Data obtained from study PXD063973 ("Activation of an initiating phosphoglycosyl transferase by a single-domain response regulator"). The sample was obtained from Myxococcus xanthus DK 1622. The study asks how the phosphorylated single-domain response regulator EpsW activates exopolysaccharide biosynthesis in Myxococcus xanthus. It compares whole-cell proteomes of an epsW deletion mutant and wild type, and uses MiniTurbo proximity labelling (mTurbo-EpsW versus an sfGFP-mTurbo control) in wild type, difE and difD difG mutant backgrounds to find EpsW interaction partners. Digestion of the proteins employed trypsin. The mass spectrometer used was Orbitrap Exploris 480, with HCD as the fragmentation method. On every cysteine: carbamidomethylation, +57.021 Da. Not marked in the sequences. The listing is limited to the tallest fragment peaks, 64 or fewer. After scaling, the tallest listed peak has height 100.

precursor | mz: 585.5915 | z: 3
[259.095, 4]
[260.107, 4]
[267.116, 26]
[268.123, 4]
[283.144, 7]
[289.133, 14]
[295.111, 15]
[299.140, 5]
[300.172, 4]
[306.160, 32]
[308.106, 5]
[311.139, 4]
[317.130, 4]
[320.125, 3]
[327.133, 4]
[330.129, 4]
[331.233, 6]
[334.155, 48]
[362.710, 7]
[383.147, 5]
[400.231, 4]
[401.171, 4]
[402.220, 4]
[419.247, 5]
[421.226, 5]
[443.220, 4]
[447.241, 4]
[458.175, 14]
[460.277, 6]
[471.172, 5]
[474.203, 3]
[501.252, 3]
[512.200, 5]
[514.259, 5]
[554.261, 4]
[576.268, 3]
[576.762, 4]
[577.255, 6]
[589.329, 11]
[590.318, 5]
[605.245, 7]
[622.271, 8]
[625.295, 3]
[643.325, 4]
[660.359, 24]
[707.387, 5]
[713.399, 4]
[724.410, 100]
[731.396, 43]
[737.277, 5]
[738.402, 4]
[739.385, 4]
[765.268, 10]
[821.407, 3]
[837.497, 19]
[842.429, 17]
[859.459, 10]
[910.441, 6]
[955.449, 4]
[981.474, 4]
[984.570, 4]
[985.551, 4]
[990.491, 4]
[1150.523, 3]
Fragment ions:
y3 +LAK 331.233
y4 +E 460.277
y5 +E 589.329
y6 +A 660.359
y7 +A 731.396
y8 +Q 859.459
y9 +M 990.491
y10 +C 1150.523
b2 +MY 295.111
b3 +Y 458.175
b4 +F 605.245
b5 +C 765.268
y6-NH3 643.325
y8-NH3 842.429
y8-H2O++ 421.226
a2 267.116
a5 737.277
int AEE 330.129
int YFC 471.172
int YYF 474.203
Likeliest peptide: MYYFCMQAAEELAK
Confidence: high, 99%
Other contenders: -
Elemental formula: C78H115N17O23S3
Mass error: +0.7 ppm
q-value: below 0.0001
Protein match: Pyruvate dehydrogenase complex, E1 component, pyruvate dehydrogenase, beta subunit (pdhB, Q1D8Y7)
Residues: 212-225
Taxon: Myxococcus xanthus
Precursor neutral mass: 1753.753 Da
Stretches of unproven order: M1-Y2, L12-K14